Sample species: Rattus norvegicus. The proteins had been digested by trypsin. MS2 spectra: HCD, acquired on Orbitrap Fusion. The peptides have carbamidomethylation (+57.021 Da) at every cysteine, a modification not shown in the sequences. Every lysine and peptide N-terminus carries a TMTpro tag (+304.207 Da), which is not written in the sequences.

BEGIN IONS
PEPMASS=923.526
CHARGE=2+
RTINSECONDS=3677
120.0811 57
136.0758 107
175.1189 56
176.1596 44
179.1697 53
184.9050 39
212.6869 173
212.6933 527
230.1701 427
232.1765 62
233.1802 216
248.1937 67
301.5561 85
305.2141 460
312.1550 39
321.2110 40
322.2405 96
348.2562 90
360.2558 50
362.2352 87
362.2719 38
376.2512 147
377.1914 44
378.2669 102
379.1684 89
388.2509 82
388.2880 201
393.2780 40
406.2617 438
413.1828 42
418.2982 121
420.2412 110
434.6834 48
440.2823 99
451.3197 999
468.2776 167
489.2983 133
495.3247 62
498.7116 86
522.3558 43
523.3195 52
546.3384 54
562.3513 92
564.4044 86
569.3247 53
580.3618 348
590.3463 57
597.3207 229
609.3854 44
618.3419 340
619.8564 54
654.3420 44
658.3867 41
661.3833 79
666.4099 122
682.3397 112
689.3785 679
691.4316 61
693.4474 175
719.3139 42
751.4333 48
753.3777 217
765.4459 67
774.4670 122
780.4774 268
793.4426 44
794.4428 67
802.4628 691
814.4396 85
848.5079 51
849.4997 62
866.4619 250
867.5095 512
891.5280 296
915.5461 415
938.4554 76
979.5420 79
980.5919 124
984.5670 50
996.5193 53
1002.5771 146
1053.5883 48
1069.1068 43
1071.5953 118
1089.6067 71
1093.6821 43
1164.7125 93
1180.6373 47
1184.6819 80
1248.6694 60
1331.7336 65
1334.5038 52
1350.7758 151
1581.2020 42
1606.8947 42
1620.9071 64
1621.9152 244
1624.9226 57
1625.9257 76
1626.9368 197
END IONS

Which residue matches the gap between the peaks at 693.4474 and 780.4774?
A difference of 87.0300 is observed; it matches serine (S), residue mass 87.0320.

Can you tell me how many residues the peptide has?
Residues: 11.

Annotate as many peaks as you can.
y(1): 451.3197
b(5)-CH4SO: 802.4628
b(4)-CH4SO: 689.3785
y(5): 867.5095
whole tag: 305.2141
b(1): 406.2617
b(6)-CH4SO: 915.5461
y(2): 580.3618
b(3)-CH4SO: 618.3419
parent-CH4SO²⁺: 891.5280
y(4): 780.4774
b(5): 866.4619
b(4): 753.3777
y(3): 693.4474
b(7)-CH4SO: 1002.5771
b(2)-CH4SO: 489.2983
y(6): 980.5919
b(3): 682.3397
a(1): 378.2669
y(8): 1164.7125
y(2)-H2O: 562.3513
b(6): 979.5420
b(8)-CH4SO: 1089.6067
b(10)-CH4SO: 1331.7336
y(5)-H2O: 849.4997
b(9)-H2O: 1248.6694
a(3): 654.3420
y(7): 1093.6821

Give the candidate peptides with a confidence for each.
TM(ox)EALLSSIEK
Confidence: 99%
Next best: n/a

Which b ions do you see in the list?
b1, b3, b4, b5 and b6.